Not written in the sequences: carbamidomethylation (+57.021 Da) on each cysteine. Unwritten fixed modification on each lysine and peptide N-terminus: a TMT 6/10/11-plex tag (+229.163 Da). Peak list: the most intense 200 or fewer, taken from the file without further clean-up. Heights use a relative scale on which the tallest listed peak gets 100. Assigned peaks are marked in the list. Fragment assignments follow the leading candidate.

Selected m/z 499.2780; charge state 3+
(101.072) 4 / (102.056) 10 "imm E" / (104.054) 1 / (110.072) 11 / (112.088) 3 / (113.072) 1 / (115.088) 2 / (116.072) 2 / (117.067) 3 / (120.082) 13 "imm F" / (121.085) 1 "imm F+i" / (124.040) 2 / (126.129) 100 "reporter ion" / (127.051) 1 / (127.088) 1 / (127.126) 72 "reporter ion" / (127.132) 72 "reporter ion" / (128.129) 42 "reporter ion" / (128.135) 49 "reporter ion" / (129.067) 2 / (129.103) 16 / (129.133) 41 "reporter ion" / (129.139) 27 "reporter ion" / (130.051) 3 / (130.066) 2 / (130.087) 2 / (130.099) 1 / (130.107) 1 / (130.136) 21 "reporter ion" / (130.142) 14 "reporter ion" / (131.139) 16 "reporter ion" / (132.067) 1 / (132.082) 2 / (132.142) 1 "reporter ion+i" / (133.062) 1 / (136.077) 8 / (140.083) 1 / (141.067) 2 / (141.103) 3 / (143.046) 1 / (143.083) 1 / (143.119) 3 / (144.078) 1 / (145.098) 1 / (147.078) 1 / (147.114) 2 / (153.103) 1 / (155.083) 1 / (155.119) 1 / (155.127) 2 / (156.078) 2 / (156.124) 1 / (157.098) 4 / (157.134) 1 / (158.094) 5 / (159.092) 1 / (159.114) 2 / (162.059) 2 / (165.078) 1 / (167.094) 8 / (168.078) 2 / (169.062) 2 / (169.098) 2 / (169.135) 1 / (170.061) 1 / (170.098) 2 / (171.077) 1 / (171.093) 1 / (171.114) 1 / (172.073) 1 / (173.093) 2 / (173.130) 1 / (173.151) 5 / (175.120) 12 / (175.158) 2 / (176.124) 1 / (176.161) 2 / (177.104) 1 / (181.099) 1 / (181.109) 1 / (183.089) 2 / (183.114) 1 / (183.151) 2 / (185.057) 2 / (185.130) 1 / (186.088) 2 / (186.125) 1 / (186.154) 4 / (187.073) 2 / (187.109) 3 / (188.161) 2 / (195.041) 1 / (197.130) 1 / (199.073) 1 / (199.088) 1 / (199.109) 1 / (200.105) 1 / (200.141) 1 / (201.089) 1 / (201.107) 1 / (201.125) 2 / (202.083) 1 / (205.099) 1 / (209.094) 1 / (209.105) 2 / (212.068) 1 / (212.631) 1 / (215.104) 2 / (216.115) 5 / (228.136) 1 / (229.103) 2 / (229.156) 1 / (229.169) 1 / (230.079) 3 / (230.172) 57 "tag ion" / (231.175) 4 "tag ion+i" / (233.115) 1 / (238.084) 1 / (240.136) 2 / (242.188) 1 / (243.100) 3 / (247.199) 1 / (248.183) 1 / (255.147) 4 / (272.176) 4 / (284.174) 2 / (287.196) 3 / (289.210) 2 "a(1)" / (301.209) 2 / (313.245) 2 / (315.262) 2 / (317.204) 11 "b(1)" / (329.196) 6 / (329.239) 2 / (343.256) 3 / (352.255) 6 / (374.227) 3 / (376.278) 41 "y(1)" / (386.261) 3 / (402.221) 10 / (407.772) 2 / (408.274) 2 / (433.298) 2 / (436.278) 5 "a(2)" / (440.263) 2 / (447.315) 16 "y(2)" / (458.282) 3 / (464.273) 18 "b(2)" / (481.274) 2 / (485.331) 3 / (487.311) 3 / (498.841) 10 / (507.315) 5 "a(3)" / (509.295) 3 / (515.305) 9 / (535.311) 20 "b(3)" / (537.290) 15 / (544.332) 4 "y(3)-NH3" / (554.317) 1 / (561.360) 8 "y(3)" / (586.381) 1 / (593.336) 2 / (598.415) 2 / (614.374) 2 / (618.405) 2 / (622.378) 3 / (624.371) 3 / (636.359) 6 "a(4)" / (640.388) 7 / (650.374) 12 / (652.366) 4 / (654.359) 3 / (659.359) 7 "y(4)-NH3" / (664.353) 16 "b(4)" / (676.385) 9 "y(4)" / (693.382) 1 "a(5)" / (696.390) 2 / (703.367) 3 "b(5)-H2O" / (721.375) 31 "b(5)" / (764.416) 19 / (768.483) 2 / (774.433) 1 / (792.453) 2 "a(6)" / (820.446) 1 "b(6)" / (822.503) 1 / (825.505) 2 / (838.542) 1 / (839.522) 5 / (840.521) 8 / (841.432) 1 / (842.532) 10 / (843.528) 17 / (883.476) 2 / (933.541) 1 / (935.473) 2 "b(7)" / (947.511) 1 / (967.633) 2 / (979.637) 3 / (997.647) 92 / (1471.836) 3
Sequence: SFAEGVDNAK (confident, 99%)
Modifications: only the fixed ones; Elemental formula: C60[13C]8H108N14[15N]2O21; Monoisotopic mass: 1494.8084 Da; Mass error: +2.5 ppm; Bonds covered: 9 of 9; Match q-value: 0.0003; Neutral mass: 1494.812 Da; Peptide ends: one end was not made by the enzyme

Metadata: Source species: Cupriavidus necator H16. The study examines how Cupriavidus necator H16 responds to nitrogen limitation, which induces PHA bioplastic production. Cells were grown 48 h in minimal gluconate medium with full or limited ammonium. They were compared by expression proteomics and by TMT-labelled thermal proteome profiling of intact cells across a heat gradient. Proteolytic enzyme: trypsin. The mass spectrometer used for acquisition was Q Exactive. Processing: isotope clusters collapsed and converted to charge 1; other peaks left as measured.